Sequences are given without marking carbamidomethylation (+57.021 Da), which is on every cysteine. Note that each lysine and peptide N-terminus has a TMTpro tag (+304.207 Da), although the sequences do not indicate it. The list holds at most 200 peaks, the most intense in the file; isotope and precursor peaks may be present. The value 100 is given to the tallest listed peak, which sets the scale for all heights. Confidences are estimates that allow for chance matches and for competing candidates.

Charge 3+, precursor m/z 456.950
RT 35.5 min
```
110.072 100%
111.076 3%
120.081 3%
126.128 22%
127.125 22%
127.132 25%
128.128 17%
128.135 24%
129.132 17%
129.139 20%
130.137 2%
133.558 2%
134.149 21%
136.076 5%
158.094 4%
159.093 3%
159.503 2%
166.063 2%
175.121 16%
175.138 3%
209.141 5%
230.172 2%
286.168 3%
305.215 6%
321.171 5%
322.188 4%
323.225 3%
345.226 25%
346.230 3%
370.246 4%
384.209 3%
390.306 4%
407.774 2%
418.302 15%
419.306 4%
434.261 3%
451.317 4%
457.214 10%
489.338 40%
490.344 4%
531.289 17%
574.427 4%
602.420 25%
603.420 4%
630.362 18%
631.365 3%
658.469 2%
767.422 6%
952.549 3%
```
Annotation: 110.072 is imm. H, 111.076 is imm. H isotope, 126.128 is reporter, 127.125 is reporter, 127.132 is reporter, 128.128 is reporter, 128.135 is reporter, 129.132 is reporter, 129.139 is reporter, 130.137 is reporter, 134.149 is reporter, 158.094 is y1-NH3, 175.121 is y1, 305.215 is tag ion, 322.188 is int ALH, 345.226 is y3, 346.230 is y3 isotope, 370.246 is b4²⁺, 384.209 is y7²⁺, 390.306 is a1, 418.302 is b1, 419.306 is b1 isotope, 489.338 is b2, 490.344 is b2 isotope, 531.289 is y5, 574.427 is a3, 602.420 is b3, 603.420 is b3 isotope, 630.362 is y6, 631.365 is y6 isotope, 767.422 is y7
Peptide call: IALHVADGLR - secure
Monoisotopic mass: 1367.8210 Da; Matched intensity: 89%; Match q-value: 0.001; Protein: Leucine-rich repeat serine/threonine-protein kinase 2 (Lrrk2, Q5S006); Precursor neutral mass: 1367.828 Da; Order not shown by the fragments: A6-D7, G8-L9

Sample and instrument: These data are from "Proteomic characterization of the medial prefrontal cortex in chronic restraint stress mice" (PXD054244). The sample is from Mus musculus. Conditions of this sample: material: medial prefrontal cortex. Protease for the digest: trypsin. The spectra were recorded on Orbitrap Fusion Lumos.